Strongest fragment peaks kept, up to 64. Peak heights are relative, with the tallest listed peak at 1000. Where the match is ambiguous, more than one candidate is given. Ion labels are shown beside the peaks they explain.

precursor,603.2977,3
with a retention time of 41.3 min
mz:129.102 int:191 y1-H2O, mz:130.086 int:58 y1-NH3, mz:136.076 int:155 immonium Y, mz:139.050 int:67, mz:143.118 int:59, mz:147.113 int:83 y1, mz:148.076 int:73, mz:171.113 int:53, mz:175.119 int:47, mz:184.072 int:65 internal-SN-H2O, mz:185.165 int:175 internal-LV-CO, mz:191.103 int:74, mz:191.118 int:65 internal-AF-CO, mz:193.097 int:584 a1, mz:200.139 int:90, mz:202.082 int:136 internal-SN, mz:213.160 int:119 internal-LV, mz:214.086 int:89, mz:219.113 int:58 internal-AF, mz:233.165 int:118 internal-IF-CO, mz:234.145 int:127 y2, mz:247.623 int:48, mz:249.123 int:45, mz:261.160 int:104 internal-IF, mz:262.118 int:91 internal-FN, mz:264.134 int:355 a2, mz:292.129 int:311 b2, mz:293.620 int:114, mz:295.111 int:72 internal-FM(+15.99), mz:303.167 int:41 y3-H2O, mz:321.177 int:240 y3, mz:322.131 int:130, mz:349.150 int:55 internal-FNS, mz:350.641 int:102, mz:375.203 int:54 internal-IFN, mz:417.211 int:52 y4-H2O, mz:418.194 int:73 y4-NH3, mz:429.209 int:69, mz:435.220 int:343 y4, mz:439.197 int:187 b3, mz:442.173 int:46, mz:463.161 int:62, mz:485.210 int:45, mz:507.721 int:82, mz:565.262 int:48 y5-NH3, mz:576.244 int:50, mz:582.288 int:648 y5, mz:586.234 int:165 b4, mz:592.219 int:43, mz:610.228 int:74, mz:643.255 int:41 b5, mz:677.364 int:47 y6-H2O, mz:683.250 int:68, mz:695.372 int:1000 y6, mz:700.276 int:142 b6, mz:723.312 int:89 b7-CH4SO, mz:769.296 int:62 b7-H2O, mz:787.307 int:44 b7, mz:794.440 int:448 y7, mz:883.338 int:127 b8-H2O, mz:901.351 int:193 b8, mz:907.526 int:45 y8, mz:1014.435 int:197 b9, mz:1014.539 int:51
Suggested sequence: (+57.02)-YAFM(+15.99)GGSNLVIFNSSK (confidence 75%)

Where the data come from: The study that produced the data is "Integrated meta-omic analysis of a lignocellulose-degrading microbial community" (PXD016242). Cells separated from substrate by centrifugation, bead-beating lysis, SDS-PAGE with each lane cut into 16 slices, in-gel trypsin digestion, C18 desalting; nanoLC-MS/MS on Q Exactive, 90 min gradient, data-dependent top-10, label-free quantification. Sample details: organism: SEM1b microbial consortium (Ruminiclostridium thermocellum, Coprothermobacter proteolyticus, Methanothermobacter thermautotrophicus and others); material: cells from culture; medium: spruce cellulose medium; time: 38 h. The enzyme used for digestion was trypsin. The spectra come from Q Exactive, and fragmentation was by HCD.